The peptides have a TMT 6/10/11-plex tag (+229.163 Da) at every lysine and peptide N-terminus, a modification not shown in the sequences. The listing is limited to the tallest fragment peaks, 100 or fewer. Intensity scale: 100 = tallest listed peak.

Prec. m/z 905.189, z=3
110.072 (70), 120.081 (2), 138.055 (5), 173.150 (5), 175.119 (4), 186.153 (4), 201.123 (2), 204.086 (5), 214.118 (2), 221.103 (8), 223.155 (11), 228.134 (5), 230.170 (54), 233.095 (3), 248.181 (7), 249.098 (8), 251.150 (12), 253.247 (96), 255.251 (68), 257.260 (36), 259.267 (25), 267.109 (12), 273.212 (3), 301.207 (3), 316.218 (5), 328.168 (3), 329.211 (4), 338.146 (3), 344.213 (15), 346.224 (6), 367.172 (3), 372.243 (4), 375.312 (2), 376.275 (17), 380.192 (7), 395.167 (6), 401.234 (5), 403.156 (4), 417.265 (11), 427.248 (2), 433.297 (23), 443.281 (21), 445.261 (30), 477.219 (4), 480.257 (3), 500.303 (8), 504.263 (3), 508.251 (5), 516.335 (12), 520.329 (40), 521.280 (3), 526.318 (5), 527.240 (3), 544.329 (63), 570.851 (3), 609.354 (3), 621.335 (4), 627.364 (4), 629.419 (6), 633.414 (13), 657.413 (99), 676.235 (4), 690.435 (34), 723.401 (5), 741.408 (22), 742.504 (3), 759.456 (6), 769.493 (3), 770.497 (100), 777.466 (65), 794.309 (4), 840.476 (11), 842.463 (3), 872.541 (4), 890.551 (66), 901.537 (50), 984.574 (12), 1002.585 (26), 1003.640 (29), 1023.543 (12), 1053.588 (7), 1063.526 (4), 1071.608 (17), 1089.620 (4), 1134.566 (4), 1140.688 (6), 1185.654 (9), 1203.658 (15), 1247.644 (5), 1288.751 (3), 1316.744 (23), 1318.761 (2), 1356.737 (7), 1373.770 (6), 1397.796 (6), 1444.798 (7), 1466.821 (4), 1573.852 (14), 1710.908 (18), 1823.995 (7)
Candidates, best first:
  NTVIIMTSNLGAEHLLSGLSGK [0.90]
Calculated mass: 2712.5250 Da; Intensity explained: 70%; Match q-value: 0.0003
Fragment matches: 770.50 [b5], 657.41 [b4], 110.07 [immonium H], 890.55 [y7], 777.47 [y6], 544.33 [b3], 230.17 [whole tag], 901.54 [b6], 520.33 [y3], 690.44 [y5], 445.26 [b2], 1003.64 [y8], 1002.59 [b7], 433.30 [y2], 1316.74 [b10], 1710.91 [b14], 376.28 [y1], 1071.61 [b8-H2O], 344.21 [b1], 1203.66 [b9], 1573.85 [b13], 633.41 [y4], 984.57 [b7-H2O], 267.11 [internal-EH], 251.15 [internal-HL], 516.34 [a3], 417.27 [a2], 223.16 [internal-HL-CO], 249.10 [internal-EH-H2O], 1444.80 [b12], 1356.74 [b11-NH3], 1824.00 [b15], 380.19 [internal-EHL], 395.17 [internal-GAEH], 1373.77 [b11], 629.42 [a4], 1397.80 [y12], 759.46 [y6-H2O], 1140.69 [y9], 316.22 [a1], 526.32 [b3-H2O], 228.13 [internal-NL], 1089.62 [b8], 872.54 [y7-H2O], 338.15 [internal-AEH], 233.10 [internal-MT], 742.50 [a5], 1288.75 [a10], 570.85 [y9²⁺], 201.12 [internal-TV], 427.25 [b2-H2O]

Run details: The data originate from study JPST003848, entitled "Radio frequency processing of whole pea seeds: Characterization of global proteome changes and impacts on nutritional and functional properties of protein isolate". Sample: Lathyrus oleraceus subsp. oleraceus. For digestion, trypsin was used. Instrument = Q Exactive.